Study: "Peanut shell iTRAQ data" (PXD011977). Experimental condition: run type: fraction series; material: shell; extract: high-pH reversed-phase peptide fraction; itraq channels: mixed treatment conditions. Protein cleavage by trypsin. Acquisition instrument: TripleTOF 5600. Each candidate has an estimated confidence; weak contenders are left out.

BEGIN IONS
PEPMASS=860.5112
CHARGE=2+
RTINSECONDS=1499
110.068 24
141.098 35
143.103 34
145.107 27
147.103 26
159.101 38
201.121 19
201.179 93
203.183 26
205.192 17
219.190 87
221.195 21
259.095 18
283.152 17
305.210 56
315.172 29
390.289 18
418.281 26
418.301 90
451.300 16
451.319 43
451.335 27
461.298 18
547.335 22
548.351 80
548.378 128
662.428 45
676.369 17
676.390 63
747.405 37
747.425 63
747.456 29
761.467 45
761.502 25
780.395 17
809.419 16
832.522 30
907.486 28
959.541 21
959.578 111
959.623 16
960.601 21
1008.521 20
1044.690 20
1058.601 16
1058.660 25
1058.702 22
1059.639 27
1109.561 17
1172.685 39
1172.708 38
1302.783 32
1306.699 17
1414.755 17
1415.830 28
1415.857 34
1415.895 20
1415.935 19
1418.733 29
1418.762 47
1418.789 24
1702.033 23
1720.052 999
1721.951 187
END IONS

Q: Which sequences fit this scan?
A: [iTRAQ8plex]-LEEALVVNPK[iTRAQ8plex] (secure)

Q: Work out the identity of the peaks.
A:
* 418.301 = b(1)
* 451.319 = y(1)
* 547.335 = b(2)
* 548.378 = y(2)
* 662.428 = y(3)
* 676.390 = b(3)
* 747.425 = b(4)
* 761.502 = y(4)
* 959.578 = b(6)
* 1044.690 = y(7)
* 1058.660 = b(7)
* 1172.685 = b(8)
* 1302.783 = y(9)
* 1720.052 = prec

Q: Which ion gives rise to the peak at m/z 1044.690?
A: You are looking at y(7) at m/z 1044.690, which corresponds to the last 7 residues (ALVVNPK), charge 1+.

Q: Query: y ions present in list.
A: y1, y2, y3, y4, y7 and y9.

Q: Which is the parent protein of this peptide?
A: Mitochondrial import receptor subunit TOM20 (Ahy_B10g106081, A0A444X9R9), residues 65 to 74; number of other genes with the same peptide: 2.

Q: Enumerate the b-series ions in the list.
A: b1, b2, b3, b4, b6, b7 and b8.